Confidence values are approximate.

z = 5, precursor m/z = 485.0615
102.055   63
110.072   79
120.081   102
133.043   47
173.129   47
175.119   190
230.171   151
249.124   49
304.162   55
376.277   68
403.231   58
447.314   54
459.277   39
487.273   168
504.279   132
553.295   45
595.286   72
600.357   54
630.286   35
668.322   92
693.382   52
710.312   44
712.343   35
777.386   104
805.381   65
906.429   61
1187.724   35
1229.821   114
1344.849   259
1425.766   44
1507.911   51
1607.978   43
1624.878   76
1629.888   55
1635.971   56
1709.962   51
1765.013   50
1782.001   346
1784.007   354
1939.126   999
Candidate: [TMT6plex]-HADDHTPK[TMT6plex]TVEEVTVER (0.99)
Modified residues: a TMT 6/10/11-plex tag on the N-terminus and a TMT 6/10/11-plex tag on K8; Elemental formula: C98[13C]8H171N27[15N]2O35; Precursor error: +0.4 ppm; Matched intensity: 24%; Backbone bonds with an ion: 8 of 16; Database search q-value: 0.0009; Protein's organism: Homo sapiens
Fragment assignments:
- immonium E, 102.055
- immonium H, 110.072
- y1, 175.119
- whole tag, 230.171
- y2, 304.162
- y3, 403.231
- y4, 504.279
- b3, 553.295
- b4, 668.322
- a5, 777.386
- b5, 805.381
- b6, 906.429

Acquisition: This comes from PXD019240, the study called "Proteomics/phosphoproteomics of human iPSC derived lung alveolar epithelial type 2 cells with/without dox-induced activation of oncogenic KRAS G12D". Species of origin: Homo sapiens. Sample conditions: strain: iPSC line with NKX2-1 GFP and SFTPC tdTomato reporters; material: iPSC-derived alveolar epithelial type 2 cells; genotype: doxycycline-inducible KRAS G12D in AAVS1; extract: whole proteome; tmt mix: doxycycline vs vehicle. The peptides come from proteins digested with trypsin. The measurements were made on Q Exactive HF-X. Multiply charged fragments may be listed at their singly charged m/z, since the data were charge-deconvoluted.